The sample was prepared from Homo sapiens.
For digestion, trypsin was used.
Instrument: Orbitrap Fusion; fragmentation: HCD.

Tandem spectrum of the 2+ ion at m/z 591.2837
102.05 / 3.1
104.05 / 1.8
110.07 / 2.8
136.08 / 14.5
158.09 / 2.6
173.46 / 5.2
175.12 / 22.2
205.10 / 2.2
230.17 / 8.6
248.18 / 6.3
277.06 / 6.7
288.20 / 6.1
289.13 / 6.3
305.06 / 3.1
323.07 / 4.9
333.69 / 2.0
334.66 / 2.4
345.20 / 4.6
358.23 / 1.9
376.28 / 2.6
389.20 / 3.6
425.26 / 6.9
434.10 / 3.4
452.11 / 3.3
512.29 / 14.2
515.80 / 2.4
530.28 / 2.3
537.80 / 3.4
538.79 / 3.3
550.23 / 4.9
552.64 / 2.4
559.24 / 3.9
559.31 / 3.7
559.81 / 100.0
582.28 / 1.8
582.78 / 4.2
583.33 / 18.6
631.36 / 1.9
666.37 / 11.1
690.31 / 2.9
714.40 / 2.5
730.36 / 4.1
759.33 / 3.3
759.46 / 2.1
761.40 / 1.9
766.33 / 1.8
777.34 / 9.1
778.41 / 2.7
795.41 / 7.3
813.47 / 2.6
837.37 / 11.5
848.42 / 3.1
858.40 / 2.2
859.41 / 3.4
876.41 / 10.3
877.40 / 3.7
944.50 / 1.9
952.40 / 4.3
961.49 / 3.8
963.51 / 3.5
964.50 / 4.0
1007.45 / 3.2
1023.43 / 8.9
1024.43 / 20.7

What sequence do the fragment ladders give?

Converting the precursor at m/z 591.2837 (2+) to neutral mass gives 1180.553 Da.

y series, read from the C-terminus, starting from water plus a proton (19.018):
y1 175.12: +156.10 = R
y? 766.33: +591.21 = a stretch that the mass alone does not identify
y? 837.37: +71.04 = A
Gap from the last y ion to MH+: 344.19 = D with the terminal +229.16

Starting from a proton (1.007), the b series reads from the N-terminus:
b1 345.20: +344.19 = D with the terminal +229.16
b3 530.28: +185.08 = perhaps A + N, or G + Q (order unknown)
b4 690.31: +160.03 = C(+57.02)
b5 777.34: +87.03 = S
b6 876.41: +99.07 = V
b7 1007.45: +131.04 = M
Spacing between the final b ion and MH+ minus water: 156.10 = R

Given the precursor mass, the b ion at 530.28 and the y ion at 766.33 break bonds that are 114.04 apart: N

The peptide (+229.16)-DANC(+57.02)SVMR is the match, with a theoretical mass of 1180.553 Da.

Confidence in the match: 0.99
Fragment annotation: 104.05 -> M immonium; 158.09 -> y1-NH3; 175.12 -> y1; 230.17 -> tag ion; 289.13 -> y2-NH3; 345.20 -> b1; 530.28 -> b3; 582.28 -> precursor-H2O^2+; 582.78 -> precursor-NH3^2+; 690.31 -> b4; 759.33 -> b5-H2O; 766.33 -> y6; 777.34 -> b5; 837.37 -> y7; 848.42 -> a6; 858.40 -> b6-H2O; 876.41 -> b6; 1007.45 -> b7